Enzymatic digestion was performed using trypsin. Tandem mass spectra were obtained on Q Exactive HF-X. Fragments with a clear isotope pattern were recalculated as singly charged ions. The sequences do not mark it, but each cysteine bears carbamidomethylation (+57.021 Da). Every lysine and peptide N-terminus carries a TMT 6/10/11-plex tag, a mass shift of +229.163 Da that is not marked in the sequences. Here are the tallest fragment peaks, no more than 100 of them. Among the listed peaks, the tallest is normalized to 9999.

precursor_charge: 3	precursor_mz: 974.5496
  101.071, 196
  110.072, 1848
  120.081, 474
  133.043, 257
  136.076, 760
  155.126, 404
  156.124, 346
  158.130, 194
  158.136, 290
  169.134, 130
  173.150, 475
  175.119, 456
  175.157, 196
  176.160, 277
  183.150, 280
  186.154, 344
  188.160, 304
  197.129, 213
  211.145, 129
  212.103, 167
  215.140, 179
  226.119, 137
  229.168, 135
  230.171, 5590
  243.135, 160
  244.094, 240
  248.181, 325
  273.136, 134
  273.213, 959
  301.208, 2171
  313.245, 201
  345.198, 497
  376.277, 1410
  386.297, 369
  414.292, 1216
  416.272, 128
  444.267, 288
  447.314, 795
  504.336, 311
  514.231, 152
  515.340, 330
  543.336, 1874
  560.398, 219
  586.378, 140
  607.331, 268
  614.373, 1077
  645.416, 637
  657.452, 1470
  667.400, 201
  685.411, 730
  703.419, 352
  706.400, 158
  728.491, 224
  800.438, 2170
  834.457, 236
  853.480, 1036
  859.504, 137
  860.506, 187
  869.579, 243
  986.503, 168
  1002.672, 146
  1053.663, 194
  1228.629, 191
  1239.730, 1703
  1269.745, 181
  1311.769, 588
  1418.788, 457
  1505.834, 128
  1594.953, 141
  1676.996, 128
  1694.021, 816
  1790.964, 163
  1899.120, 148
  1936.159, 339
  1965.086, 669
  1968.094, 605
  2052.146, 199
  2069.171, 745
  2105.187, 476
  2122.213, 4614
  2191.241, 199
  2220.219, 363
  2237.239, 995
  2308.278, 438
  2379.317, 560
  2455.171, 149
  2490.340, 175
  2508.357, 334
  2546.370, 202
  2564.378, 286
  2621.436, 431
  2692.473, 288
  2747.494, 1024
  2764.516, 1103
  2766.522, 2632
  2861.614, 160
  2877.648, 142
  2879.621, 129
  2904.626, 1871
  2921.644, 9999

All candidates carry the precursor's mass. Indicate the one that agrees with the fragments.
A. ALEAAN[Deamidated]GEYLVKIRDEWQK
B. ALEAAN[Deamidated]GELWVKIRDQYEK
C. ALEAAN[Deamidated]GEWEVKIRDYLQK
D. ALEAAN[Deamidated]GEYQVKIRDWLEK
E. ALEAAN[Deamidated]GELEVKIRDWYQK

Selected: E, ALEAAN[Deamidated]GELEVKIRDWYQK.

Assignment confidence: 0.99
Assignments: 2921.644 precursor, 230.171 tag ion, 2122.213 y13, 301.208 b1, 800.438 b6, 543.336 b3, 376.277 y1, 414.292 b2, 614.373 b4, 853.480 y4, 2237.239 y14, 273.213 a1, 1694.021 y9, 136.076 immonium Y, 2069.171 b15, 685.411 b5, 2379.317 y16, 2105.187 y13-NH3, 2308.278 y15, 2621.436 y18, 386.297 a2, 2220.219 y14-NH3, 1936.159 y11, 2508.357 y17, 515.340 a3, 504.336 y2, 244.094 internal AN[Deamidated]G, 2546.370 b18, 667.400 y3, 2052.146 b15-NH3, 101.071 immonium Q, 1228.629 b10, 2490.340 y17-H2O, 986.503 b8, 1594.953 y8, 586.378 a4, 1676.996 y9-NH3